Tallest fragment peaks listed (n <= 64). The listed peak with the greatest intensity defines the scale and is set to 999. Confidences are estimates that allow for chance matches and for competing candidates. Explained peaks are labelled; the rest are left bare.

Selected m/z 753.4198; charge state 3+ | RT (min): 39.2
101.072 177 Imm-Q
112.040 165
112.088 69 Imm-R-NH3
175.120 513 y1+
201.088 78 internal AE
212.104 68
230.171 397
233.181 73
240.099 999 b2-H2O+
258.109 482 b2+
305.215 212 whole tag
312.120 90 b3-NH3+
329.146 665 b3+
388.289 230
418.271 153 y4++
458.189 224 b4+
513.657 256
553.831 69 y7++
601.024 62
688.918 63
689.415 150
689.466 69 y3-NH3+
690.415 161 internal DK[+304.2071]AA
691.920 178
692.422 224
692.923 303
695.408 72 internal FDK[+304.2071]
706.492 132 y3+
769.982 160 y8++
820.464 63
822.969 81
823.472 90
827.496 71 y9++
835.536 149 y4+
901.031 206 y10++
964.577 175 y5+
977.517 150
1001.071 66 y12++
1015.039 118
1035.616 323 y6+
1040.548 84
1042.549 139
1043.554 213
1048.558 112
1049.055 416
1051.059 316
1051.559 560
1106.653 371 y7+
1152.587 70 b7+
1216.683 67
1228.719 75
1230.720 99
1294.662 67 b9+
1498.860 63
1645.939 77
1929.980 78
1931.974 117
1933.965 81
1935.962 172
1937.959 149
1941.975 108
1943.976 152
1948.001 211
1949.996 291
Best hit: [+42.0106]-SQAEFDK[+304.2071]AAEEVK[+304.2071]R
Certainty: 99%
Modified residues: acetylation on the N-terminus, a TMTpro tag on K7 and a TMTpro tag on K13
Elemental formula: C86[13C]14H162N22[15N]4O32
Cleavages seen: 11 of 13
Residues the ladder does not order: S1-Q2, V12-K13

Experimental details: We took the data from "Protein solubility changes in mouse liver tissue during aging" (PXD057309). The sample analysed here came from Mus musculus. The study examines how protein solubility changes in mouse liver with age, profiling soluble and insoluble (insolubilome) protein fractions. Liver tissue fractions from mice of different ages were TMT 18-plex labelled, pooled and fractionated, so each run holds all conditions. Sample details: run type: fraction series; material: liver; fraction: 22. Protease: trypsin. The peptide ions were fragmented by HCD; the mass spectrometer was Orbitrap Exploris 480.